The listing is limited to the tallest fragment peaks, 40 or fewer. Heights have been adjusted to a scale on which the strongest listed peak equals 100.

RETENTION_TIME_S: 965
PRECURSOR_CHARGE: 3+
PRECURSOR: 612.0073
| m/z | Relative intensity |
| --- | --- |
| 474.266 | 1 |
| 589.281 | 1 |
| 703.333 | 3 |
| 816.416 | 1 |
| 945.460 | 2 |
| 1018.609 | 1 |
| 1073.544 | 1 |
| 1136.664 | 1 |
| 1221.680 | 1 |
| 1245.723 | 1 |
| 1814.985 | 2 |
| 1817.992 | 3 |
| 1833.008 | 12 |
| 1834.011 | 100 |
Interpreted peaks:
| m/z | ion |
|---|---|
| 474.27 | y4 |
| 589.28 | y5 |
| 703.33 | y6 |
| 816.42 | y7 |
| 945.46 | y8 |
| 1018.61 | b8 |
| 1073.54 | y9 |
| 1245.72 | b10 |
| 1834.01 | prec |
Best hit: [Acetyl]-ALKRIHKELNDLARD
ID confidence: 90%
Next best: -
Elemental formula: C79H136N26O24
Calculated mass: 1833.0221 Da
Error: -12.0 ppm
Intensity explained: 85%
Backbone bonds with an ion: 6 of 14
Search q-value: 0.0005
Protein: Ubiquitin-conjugating enzyme E2 D2 (Ube2d2, P62839)
Protein positions: 2-16
Order not fixed by the main ion series: A1-H6, L12-D15

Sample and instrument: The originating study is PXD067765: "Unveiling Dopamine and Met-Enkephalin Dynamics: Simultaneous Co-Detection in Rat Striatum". The sample comes from Rattus norvegicus. Conditions of this sample: material: striatal slice releasate; extract: C18 microbead capture. Sample preparation did not include digestion with a protease. Data were collected on timsTOF Pro 2.